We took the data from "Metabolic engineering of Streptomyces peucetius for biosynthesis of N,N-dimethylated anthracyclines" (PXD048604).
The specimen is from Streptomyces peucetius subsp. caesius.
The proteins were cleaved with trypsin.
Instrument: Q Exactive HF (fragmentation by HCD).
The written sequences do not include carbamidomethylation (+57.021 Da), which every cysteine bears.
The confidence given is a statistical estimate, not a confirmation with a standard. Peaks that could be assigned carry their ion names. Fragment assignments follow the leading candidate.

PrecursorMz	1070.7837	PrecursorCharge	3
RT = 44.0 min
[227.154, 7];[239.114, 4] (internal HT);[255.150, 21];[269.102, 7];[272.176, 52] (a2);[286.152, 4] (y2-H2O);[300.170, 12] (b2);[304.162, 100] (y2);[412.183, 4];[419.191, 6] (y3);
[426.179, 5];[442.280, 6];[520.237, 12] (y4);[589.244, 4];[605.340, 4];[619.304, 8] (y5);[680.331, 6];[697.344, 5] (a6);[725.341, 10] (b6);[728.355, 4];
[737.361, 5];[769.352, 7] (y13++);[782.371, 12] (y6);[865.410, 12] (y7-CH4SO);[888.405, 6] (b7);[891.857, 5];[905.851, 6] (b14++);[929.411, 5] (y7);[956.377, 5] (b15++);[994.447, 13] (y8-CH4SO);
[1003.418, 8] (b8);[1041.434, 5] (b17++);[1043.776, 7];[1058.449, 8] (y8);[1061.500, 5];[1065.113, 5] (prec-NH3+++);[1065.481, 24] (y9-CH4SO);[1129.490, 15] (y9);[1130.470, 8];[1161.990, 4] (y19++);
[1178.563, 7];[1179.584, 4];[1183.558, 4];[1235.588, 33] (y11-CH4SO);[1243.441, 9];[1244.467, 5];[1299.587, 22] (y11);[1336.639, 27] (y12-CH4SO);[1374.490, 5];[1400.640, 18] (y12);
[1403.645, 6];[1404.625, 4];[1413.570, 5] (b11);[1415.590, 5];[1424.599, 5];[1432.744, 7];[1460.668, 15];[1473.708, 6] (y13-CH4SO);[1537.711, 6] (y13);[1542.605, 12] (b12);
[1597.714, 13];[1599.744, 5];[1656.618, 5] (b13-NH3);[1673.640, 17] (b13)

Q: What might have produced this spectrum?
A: WISSNHYDCSYEMHTGLAEM(ox)YVTDER
ID confidence: almost certain
Could also be: none in contention

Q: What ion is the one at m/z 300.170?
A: The ion at m/z 300.170 is b2, corresponding to the first 2 residues (WI), charge 1+.

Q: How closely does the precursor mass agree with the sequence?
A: Error in ppm: +4.0 (calculated m/z 1070.7794).